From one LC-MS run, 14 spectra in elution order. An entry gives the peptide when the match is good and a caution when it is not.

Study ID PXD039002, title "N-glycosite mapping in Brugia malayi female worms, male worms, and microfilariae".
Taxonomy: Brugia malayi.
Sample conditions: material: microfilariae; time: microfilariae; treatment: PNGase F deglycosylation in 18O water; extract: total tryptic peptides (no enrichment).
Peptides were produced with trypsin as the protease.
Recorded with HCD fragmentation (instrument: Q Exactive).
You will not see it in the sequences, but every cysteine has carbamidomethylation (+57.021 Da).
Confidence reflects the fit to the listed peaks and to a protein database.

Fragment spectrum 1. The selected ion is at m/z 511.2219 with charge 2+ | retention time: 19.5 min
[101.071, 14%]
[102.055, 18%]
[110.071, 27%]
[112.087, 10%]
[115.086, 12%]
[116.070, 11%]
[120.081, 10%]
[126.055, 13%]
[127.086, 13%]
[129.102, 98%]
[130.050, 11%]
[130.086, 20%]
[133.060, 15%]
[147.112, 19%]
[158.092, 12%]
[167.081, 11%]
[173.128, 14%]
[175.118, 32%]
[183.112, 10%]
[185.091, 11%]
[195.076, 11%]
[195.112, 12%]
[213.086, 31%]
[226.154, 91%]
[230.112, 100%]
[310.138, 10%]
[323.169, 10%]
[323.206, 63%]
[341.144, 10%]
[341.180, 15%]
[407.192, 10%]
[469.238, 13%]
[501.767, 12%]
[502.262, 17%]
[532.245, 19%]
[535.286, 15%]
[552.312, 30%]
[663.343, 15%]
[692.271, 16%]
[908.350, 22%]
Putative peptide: ISECGGNER - 85% or anything else - 15%
Elemental formula: C38H64N14O17S
Calculated mass: 1020.4295 Da
Bond coverage: 4 of 8
Precursor neutral mass: 1020.429 Da
Residues whose order the peaks leave open: S2-E3, G5-E8
Interpreted peaks: 102.055 = Imm-E; 112.087 = Imm-R-NH3; 158.092 = y1-NH3; 173.128 = a2; 175.118 = y1; 183.112 = b2-H2O; 532.245 = y5; 692.271 = y6; 908.350 = y8

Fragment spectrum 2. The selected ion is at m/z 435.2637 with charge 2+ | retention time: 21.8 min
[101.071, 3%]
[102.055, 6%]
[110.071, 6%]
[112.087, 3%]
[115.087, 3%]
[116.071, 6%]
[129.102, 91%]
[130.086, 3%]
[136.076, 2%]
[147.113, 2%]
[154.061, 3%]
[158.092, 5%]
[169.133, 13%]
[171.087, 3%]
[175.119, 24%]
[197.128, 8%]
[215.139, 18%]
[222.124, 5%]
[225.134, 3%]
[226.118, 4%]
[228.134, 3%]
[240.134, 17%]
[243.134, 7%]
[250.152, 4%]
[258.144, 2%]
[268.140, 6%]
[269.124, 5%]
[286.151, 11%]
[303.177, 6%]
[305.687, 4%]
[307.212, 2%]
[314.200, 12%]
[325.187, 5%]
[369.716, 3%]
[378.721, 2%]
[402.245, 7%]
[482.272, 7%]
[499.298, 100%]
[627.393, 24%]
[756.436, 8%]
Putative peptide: LEKPVQR - 98%
Elemental formula: C38H68N12O11
Calculated mass: 868.5131 Da
Bond coverage: 6 of 6
Precursor neutral mass: 868.513 Da
Residues whose order the peaks leave open: none
Interpreted peaks: 101.071 = Imm-Q; 102.055 = Imm-E; 112.087 = Imm-R-NH3; 158.092 = y1-NH3; 169.133 = internal-PV-CO; 175.119 = y1; 197.128 = internal-PV; 215.139 = a2; 228.134 = internal-VQ; 240.134 = internal-EK-H2O; 243.134 = b2; 250.152 = y4++; 258.144 = internal-EK; 286.151 = y2-NH3; 303.177 = y2; 305.687 = y5-NH3++; 314.200 = y5++; 325.187 = internal-PVQ; 369.716 = y6-H2O++; 378.721 = y6++; 402.245 = y3; 482.272 = y4-NH3; 499.298 = y4; 627.393 = y5; 756.436 = y6

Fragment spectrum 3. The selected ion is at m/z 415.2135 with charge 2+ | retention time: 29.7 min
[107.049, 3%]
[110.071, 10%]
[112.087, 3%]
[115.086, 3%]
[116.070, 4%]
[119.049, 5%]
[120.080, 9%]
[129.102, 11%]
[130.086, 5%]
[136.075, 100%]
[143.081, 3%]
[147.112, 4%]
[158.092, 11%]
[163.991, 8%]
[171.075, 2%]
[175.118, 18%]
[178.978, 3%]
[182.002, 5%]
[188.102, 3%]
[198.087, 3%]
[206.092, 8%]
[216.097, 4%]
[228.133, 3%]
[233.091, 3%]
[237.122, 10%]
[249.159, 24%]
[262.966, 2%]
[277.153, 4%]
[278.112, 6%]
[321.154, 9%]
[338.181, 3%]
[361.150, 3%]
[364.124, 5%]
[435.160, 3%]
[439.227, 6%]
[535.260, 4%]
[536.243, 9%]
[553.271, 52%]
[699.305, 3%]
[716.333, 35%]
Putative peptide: unassigned
Precursor neutral mass: 828.412 Da

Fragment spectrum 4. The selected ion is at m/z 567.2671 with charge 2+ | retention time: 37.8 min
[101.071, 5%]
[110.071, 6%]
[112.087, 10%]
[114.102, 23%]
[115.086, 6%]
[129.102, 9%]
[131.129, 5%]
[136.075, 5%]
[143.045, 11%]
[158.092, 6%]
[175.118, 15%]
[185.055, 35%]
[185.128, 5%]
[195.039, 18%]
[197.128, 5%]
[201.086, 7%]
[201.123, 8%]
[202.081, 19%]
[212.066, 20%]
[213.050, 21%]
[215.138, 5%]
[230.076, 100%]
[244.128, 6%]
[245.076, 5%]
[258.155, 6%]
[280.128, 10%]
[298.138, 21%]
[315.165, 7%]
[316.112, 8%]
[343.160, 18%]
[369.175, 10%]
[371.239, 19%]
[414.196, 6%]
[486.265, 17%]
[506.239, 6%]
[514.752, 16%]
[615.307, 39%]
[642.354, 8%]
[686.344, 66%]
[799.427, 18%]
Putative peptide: no peptide assigned
Precursor neutral mass: 1132.520 Da

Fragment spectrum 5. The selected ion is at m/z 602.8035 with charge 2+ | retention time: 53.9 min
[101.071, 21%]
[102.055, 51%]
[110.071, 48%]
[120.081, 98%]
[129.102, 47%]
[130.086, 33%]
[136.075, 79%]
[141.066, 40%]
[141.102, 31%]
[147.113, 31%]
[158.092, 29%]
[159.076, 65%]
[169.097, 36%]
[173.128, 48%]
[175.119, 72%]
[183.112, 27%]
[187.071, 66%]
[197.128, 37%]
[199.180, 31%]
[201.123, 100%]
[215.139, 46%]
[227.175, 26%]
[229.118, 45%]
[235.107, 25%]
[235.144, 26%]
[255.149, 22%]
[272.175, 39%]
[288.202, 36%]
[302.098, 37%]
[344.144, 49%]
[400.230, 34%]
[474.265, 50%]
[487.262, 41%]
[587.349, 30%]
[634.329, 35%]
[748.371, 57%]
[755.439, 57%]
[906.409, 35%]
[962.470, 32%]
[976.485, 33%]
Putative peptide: VEDINFSPAGR - 95%
Elemental formula: C52H81N15O18
Calculated mass: 1203.5884 Da
Bond coverage: 7 of 10
Precursor neutral mass: 1203.592 Da
Residues whose order the peaks leave open: V1-E2, P8-G10
Interpreted peaks: 102.055 = Imm-E; 120.081 = Imm-F; 158.092 = y1-NH3; 175.119 = y1; 201.123 = a2; 229.118 = b2; 344.144 = b3; 400.230 = y4; 487.262 = y5; 634.329 = y6; 748.371 = y7; 976.485 = y9

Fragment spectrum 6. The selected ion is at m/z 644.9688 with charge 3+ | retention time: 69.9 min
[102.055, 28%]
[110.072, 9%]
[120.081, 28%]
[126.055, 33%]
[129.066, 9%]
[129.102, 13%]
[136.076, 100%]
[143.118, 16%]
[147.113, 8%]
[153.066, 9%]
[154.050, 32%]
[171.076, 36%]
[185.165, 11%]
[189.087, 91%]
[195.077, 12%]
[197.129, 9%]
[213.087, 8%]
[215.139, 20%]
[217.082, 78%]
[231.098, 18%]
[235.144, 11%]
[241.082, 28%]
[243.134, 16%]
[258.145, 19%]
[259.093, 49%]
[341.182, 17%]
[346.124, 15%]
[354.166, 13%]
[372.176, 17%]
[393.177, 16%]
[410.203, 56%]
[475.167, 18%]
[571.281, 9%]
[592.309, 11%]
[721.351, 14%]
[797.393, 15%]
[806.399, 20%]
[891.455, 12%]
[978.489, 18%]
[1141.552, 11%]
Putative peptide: unknown
Precursor neutral mass: 1931.885 Da

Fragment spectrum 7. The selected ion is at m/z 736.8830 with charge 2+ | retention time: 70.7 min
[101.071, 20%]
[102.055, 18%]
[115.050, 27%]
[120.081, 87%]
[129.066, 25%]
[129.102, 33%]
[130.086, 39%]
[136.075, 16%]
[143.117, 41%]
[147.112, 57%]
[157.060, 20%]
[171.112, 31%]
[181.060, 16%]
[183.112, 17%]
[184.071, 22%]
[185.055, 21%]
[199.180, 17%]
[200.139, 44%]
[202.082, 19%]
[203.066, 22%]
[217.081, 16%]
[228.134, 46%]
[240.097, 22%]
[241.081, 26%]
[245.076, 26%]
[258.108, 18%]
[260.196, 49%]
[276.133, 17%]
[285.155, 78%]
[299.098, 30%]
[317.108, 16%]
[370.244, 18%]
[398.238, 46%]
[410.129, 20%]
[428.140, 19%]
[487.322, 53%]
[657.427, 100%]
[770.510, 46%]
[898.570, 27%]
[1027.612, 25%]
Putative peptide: none found
Precursor neutral mass: 1471.751 Da

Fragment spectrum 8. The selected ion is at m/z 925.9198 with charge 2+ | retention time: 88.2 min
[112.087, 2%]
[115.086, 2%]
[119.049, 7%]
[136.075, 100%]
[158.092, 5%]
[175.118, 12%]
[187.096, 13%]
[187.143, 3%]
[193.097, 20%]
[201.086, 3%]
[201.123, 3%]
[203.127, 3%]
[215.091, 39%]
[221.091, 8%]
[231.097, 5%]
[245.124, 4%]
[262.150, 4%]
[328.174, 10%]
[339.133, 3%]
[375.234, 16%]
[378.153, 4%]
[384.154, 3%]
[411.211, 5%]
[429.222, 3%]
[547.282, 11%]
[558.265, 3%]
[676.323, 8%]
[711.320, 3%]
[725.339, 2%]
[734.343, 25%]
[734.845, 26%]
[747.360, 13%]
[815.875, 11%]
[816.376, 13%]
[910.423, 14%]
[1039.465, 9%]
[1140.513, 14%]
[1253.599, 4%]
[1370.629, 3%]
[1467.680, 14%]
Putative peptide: unassigned
Precursor neutral mass: 1849.825 Da

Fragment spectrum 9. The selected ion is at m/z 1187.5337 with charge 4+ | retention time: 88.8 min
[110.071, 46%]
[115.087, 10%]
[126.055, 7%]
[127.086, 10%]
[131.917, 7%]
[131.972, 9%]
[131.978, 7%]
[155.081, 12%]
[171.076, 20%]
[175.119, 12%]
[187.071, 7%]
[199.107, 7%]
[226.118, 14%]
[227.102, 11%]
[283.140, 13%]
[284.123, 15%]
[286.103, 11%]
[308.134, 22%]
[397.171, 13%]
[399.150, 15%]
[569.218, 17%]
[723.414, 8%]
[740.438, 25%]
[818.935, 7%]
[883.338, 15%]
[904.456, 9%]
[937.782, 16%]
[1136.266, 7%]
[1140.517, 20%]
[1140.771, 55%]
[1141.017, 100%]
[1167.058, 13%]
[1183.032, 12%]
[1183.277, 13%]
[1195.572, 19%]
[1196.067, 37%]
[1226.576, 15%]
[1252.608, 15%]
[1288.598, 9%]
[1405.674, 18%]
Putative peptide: unassigned
Precursor neutral mass: 4746.106 Da

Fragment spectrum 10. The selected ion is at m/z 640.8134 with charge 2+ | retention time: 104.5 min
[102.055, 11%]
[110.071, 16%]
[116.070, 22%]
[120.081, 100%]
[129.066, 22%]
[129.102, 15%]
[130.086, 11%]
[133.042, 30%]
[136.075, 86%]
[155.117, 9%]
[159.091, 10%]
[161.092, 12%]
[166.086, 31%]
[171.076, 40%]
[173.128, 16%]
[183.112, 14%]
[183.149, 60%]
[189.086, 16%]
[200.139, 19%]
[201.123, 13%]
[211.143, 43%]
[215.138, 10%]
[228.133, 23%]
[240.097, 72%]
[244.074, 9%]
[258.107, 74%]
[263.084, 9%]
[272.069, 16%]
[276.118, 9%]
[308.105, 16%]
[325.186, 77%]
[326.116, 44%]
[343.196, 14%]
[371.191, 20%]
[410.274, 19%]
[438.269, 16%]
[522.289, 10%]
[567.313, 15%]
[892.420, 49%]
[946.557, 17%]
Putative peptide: unidentified
Precursor neutral mass: 1279.612 Da

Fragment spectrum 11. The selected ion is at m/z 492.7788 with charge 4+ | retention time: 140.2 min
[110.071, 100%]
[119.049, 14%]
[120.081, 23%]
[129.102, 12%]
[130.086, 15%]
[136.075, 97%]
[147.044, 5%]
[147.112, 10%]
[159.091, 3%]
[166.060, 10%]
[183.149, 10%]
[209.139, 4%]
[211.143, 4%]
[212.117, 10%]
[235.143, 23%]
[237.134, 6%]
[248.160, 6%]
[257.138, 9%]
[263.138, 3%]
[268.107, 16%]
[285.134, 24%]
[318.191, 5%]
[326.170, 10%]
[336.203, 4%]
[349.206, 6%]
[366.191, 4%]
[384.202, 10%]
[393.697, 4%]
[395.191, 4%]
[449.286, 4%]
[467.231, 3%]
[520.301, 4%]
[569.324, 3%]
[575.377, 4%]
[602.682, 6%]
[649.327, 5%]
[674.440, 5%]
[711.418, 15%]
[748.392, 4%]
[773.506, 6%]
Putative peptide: YVFHPLDSVHVVLITTK - 98%
Elemental formula: C94H146N22O24
Calculated mass: 1967.0880 Da
Bond coverage: 9 of 16
Precursor neutral mass: 1967.086 Da
Residues whose order the peaks leave open: Y1-V2, P5-H10
Interpreted peaks: 110.071 = Imm-H; 120.081 = Imm-F; 129.102 = y1-H2O; 130.086 = y1-NH3; 136.075 = Imm-Y; 147.112 = y1; 183.149 = internal-PL-CO; 209.139 = internal-VH-CO; 211.143 = internal-PL; 235.143 = a2; 237.134 = internal-VH; 248.160 = y2; 257.138 = internal-FH-CO; 263.138 = b2; 285.134 = internal-FH; 326.170 = internal-PLD; 336.203 = internal-VHV; 349.206 = y3; 384.202 = internal-VFH; 449.286 = internal-HVVL; 520.301 = y14+++; 569.324 = y15+++; 575.377 = y5; 649.327 = internal-PLDSVH; 674.440 = y6; 711.418 = y13++; 773.506 = y7

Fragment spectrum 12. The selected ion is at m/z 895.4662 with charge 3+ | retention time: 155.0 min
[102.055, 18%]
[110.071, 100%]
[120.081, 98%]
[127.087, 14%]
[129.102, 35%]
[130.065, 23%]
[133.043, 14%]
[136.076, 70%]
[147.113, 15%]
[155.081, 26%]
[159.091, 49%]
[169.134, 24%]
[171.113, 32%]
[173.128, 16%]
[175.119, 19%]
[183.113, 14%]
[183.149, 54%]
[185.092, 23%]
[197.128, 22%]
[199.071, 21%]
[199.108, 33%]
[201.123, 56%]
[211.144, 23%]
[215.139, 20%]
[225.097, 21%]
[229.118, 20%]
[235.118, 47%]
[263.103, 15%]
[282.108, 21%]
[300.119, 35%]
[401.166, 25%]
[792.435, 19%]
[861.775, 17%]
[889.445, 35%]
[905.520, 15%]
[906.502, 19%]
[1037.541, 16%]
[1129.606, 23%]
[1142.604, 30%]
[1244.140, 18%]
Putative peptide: no peptide assigned
Precursor neutral mass: 2683.377 Da

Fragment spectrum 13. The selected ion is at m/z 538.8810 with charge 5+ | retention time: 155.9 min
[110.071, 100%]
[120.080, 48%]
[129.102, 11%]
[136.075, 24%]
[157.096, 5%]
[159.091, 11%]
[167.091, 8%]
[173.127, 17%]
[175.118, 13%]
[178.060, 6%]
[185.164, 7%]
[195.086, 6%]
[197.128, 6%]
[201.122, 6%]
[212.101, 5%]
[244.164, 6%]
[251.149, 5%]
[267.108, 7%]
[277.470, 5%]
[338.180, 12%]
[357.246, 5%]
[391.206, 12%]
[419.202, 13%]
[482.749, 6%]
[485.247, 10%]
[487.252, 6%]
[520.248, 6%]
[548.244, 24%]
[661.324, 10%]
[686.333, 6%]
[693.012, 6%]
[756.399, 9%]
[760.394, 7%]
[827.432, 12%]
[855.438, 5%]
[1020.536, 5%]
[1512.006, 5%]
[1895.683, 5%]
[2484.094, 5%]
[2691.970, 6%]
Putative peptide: ELGHELVLFHLPDPEHAASLFYR - 90%
Elemental formula: C126H184N32O34
Calculated mass: 2689.3653 Da
Bond coverage: 6 of 22
Precursor neutral mass: 2689.369 Da
Residues whose order the peaks leave open: E1-E15, A18-L20
Interpreted peaks: 110.071 = Imm-H; 120.080 = Imm-F; 136.075 = Imm-Y; 167.091 = internal-GH-CO; 173.127 = internal-SL-CO; 175.118 = y1; 195.086 = internal-GH; 201.122 = internal-SL; 251.149 = internal-HL; 267.108 = internal-HE; 338.180 = y2; 419.202 = b4-H2O; 482.749 = y8++; 485.247 = y3; 548.244 = b5-H2O; 661.324 = b6-H2O; 756.399 = y6; 760.394 = b7-H2O; 827.432 = y7; 1020.536 = b9-H2O

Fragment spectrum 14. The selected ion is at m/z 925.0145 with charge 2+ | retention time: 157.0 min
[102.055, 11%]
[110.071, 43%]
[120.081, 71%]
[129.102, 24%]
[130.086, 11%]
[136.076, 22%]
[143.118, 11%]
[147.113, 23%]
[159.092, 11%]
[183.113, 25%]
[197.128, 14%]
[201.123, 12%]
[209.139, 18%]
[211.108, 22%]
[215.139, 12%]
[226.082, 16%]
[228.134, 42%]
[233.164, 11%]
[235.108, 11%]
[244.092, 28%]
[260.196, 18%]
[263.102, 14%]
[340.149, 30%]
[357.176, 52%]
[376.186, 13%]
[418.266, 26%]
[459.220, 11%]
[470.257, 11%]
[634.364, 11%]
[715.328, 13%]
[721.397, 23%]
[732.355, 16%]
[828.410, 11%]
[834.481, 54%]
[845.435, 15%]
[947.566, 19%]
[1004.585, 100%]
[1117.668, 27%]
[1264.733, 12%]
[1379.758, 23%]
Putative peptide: not identified
Precursor neutral mass: 1848.014 Da